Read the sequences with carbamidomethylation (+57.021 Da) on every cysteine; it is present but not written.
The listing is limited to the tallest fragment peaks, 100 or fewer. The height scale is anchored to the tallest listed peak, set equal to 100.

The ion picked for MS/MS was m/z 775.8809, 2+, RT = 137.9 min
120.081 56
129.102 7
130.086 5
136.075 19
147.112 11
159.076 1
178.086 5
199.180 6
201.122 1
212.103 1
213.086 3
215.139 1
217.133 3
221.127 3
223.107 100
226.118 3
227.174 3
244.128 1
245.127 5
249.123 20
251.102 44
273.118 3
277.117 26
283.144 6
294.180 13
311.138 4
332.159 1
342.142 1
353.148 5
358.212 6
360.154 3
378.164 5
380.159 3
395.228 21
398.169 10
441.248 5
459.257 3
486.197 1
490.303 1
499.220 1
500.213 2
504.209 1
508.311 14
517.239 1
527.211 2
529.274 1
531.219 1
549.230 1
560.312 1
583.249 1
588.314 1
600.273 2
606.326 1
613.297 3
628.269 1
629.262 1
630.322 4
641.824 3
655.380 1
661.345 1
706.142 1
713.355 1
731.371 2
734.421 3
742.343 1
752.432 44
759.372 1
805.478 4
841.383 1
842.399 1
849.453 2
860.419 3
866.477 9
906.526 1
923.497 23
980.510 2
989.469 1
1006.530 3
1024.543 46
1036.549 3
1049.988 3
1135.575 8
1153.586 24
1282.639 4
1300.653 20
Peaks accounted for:
  120.081 immonium F
  129.102 y1-H2O
  130.086 y1-NH3
  136.075 immonium Y
  147.112 y1
  159.076 int. TG
  212.103 int. NP
  215.139 int. LT
  217.133 int. PF-CO
  221.127 int. TF-CO
  223.107 a2
  245.127 int. PF
  249.123 int. TF
  251.102 b2
  273.118 int. TGN
  277.117 int. FE
  283.144 int. YF-CO
  294.180 y2
  311.138 int. YF
  358.212 int. PFL
  360.154 int. FET-H2O
  378.164 int. FET
  380.159 b3-H2O
  395.228 y3
  398.169 b3
  459.257 int. PFLT
  490.303 y4-H2O
  499.220 a4
  508.311 y4
  527.211 b4
  606.326 int. PFLTF
  641.824 y11-H2O^2+
  655.380 y5
  734.421 y6-H2O
  752.432 y6
  849.453 y7-NH3
  866.477 y7
  923.497 y8
  1006.530 y9-H2O
  1024.543 y9
  1135.575 y10-H2O
  1153.586 y10
  1282.639 y11-H2O
  1300.653 y11
Proposed sequence: SYFETGNPFLTFK
Probability correct: 99%
PTMs: none | Formula: C75H103N15O21 | Precursor mass error: +1.3 ppm | Bonds covered: 11 of 12 | Order not fixed by the main ion series: S1-Y2

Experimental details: The peptides come from proteins digested with trypsin.